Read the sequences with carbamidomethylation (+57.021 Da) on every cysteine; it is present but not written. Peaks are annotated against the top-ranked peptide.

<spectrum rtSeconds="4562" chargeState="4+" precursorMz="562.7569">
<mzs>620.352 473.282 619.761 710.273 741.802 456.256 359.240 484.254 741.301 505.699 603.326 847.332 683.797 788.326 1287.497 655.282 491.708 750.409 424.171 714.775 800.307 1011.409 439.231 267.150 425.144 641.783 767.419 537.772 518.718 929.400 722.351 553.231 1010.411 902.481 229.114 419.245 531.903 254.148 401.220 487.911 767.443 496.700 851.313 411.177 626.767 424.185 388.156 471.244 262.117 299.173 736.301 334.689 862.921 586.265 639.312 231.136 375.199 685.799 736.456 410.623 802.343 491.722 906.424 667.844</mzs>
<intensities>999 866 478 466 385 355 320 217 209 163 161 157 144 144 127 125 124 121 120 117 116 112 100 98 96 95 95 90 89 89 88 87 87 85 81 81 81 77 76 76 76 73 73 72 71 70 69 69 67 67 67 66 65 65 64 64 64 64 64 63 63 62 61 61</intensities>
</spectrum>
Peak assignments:
262.117: internal-FN
299.173: internal-NAI
359.240: y3
424.171: b8++
425.144: b4
456.256: y4-NH3
473.282: y4
496.700: b9-H2O++
505.699: b9++
553.231: b10-H2O++
603.326: y5-NH3
619.761: b11++
620.352: y5
655.282: b12++
683.797: b13++
710.273: b7
741.301: b14++
767.419: y6
847.332: b8
1010.411: b9
Sequence: GHDDLGDHYLDAGDFFNAIR
Certainty: 0.99
Next best: n/a
Modified residues: none; Calculated monoisotopic mass: 2246.9981 Da; Explained intensity: 56%; Bond coverage: 11 of 19; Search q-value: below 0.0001; Residues whose order the peaks leave open: G1-D4, L5-D7, L10-D11, A18-R20

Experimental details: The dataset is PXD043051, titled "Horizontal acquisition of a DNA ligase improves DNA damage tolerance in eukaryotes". Organism of origin: Adineta vaga. Experimental condition: material: whole animal soluble protein extract. Enzyme: trypsin. Note that the instrument was timsTOF Pro.